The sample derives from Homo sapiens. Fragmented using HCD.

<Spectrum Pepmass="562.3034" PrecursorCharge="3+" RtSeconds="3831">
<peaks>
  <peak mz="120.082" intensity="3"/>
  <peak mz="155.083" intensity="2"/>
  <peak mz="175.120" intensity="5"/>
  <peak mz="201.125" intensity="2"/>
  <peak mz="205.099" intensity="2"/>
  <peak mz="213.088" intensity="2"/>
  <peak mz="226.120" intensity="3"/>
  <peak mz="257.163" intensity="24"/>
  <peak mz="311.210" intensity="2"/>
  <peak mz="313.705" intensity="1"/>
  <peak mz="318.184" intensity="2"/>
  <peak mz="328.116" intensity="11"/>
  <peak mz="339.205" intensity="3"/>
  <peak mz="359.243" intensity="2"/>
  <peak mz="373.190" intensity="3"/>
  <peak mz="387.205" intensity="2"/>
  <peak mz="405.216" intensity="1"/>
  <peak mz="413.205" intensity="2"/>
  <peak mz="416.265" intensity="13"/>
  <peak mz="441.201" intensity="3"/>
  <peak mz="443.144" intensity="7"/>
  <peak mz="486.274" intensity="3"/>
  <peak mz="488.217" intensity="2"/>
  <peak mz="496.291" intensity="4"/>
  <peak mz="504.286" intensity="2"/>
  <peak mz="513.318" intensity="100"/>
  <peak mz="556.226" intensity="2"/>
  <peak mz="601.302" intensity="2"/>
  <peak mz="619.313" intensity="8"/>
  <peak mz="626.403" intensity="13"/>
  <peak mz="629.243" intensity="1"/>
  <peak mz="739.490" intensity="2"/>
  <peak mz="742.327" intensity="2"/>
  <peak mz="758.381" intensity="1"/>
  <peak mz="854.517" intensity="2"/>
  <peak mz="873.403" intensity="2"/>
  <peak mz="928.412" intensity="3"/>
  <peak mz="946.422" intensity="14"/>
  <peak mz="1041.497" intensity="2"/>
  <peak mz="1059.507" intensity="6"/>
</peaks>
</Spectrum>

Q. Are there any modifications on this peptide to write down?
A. Negative.

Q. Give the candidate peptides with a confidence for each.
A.
* FGISVDPDDILPGALR | 99%

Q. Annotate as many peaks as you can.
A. y5+ at 513.32 | y5++ at 257.16 | b9+ at 946.42 | y4+ at 416.27 | y6+ at 626.40 | internal DPD at 328.12 | b6+ at 619.31 | internal DPDD at 443.14 | b10+ at 1059.51 | y1+ at 175.12 | y5-NH3+ at 496.29 | internal PGA at 226.12 | internal PDDI at 441.20 | internal LPGA at 339.21 | b9-H2O+ at 928.41 | F immonium at 120.08 | b5-H2O+ at 486.27 | y8+ at 854.52 | y7+ at 739.49 | b4-H2O+ at 387.21 | b6-H2O+ at 601.30 | internal DP at 213.09 | b10-H2O+ at 1041.50 | b5+ at 504.29 | b2+ at 205.10 | y3+ at 359.24 | b3+ at 318.18 | internal IS at 201.13 | internal PG at 155.08 | y6++ at 313.71 | b4+ at 405.22

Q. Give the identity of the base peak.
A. The peak at m/z 513.318 is y5+: the last 5 residues (PGALR), charge 1+.

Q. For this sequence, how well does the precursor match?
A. The theoretical value, m/z 562.3017, yields a relative error of +3.1 ppm.

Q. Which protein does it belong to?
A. Ethanolamine kinase 2 (ETNK2, Q9NVF9), residues 54 to 69.